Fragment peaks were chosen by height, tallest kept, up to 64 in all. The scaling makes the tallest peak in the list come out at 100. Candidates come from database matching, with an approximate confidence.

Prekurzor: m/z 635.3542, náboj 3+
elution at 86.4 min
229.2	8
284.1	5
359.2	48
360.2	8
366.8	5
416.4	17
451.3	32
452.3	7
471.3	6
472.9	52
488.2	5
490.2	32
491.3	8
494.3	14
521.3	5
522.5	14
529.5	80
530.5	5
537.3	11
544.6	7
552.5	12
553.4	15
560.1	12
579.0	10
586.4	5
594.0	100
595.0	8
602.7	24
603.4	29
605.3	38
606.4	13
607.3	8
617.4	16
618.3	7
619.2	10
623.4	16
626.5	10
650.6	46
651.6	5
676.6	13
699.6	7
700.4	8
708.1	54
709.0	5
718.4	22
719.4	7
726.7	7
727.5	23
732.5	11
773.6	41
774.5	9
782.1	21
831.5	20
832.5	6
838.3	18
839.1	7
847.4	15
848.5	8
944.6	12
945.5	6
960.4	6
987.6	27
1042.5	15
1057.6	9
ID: [+304.2071]-AENIVLLELDMPSR
Estimated probability: 99%
Elemental formula: C77[13C]7H143N19[15N]2O26S
Calculated monoisotopic mass: 1903.0409 Da
Intensity explained: 60%
Bonds covered: 9 of 13
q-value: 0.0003
Protein match: Kinesin-like protein KIF3B (KIF3B, O15066)
Location: 657-670
Organism: Homo sapiens
Stretches of unproven order: A1-N3, P12-R14
Assigned peaks:
| m/z | ion |
|---|---|
| 359.2 | y3 |
| 490.2 | y4 |
| 605.3 | y5 |
| 718.4 | y6 |
| 847.4 | y7 |
| 960.4 | y8 |
| 537.3 | y9(2+) |
| 619.2 | b3 |
| 732.5 | b4 |
| 831.5 | b5 |
| 416.4 | b5(2+) |
| 944.6 | b6 |
| 472.9 | b6(2+) |
| 1057.6 | b7 |
| 529.5 | b7(2+) |
| 594.0 | b8(2+) |
| 650.6 | b9(2+) |
| 708.1 | b10(2+) |
| 773.6 | b11(2+) |
| 360.2 | y3 isotope |
| 491.3 | y4 isotope |
| 606.4 | y5 isotope |
| 719.4 | y6 isotope |
| 832.5 | b5 isotope |
| 848.5 | y7 isotope |
| 945.5 | b6 isotope |

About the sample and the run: Species: Homo sapiens. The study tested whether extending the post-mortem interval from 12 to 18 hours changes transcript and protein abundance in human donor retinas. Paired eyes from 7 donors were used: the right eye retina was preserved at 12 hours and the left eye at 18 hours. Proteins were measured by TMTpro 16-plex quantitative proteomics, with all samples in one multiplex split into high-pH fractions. Conditions of this sample: material: retina (macular punch inferior to fovea); mixed in multiplex: post-mortem interval 12 h and 18 h, 7 donors; fraction: high pH fraction 23% acetonitrile. The digestion used trypsin. Run on Orbitrap Eclipse, fragmented with CID. The fragment scans are low resolution (about ±0.5 m/z).